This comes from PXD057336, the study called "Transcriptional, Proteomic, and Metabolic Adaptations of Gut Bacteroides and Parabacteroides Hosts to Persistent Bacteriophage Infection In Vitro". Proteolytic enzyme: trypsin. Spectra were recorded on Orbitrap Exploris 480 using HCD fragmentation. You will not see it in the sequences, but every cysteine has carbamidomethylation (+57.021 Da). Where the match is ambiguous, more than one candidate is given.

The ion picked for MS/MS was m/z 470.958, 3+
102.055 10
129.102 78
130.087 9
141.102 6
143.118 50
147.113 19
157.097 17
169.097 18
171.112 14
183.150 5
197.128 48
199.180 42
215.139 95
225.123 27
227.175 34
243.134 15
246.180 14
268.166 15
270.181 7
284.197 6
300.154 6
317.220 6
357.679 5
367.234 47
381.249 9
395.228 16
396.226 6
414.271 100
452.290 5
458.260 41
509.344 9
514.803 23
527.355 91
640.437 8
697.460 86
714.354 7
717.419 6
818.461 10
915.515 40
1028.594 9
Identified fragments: 147.11 (y1 +K) | 717.42 (y6) | 818.46 (y7 +T) | 915.52 (y8 +P) | 458.26 (y8²⁺) | 1028.59 (y9 +L) | 514.80 (y9²⁺) | 157.10 (b2 +GV) | 270.18 (b3 +L) | 130.09 (y1-NH3) | 129.10 (a2) | 102.06 (imm. E)
Proposed peptide: GVLILPTLEEAKK (99%)
Modified residues: none
Backbone bonds with an ion: 7 of 12
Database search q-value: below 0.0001
Precursor neutral mass: 1409.852 Da
Order not shown by the fragments: G1-V2, L8-K12
Looks chimeric with: ELGILPAVK, 2+, precursor 470.30. Ions: 243.13 (b2) | 246.18 (y2) | 300.15 (b3) | 317.22 (y3) | 414.27 (y4) | 527.36 (y5) | 640.44 (y6) | 697.46 (y7)